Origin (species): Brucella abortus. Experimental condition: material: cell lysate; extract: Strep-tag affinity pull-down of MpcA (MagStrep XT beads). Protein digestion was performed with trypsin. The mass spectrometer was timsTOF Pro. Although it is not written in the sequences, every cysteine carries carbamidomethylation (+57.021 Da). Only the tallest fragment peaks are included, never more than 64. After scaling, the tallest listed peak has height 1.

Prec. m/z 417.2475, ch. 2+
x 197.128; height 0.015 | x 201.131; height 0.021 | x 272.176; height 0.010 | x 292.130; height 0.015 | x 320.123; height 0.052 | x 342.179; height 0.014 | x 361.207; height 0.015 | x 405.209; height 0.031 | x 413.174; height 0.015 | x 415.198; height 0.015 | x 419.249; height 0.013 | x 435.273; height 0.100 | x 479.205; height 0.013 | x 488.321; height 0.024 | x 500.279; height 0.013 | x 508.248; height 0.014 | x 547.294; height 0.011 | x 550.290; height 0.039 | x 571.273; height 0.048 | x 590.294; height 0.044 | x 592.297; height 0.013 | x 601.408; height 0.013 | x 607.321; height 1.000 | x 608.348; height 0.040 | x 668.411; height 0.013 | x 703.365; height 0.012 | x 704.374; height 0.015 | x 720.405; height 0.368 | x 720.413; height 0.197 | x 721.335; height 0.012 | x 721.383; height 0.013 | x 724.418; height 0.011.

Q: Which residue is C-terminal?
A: It is arginine (R).

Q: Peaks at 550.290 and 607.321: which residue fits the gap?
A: Between the peaks lies a gap of 57.031, matching glycine (G), for which the residue mass is 57.021.

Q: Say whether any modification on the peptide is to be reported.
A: No, there is none to report.

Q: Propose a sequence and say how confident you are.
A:
1. ILGDFLR (confidence 0.99)

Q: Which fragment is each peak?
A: 320.123 -> GDF internal; 435.273 -> y3; 550.290 -> y4; 590.294 -> y5-NH3; 607.321 -> y5; 703.365 -> y6-NH3; 720.405 -> y6

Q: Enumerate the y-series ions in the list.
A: y3, y4, y5 and y6.

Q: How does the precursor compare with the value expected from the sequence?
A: Referenced to the computed m/z of 417.2476, the error is -0.3 ppm.

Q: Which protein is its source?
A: Probable phosphoketolase (BAB2_0836, Q2YK44), residues 397 to 403.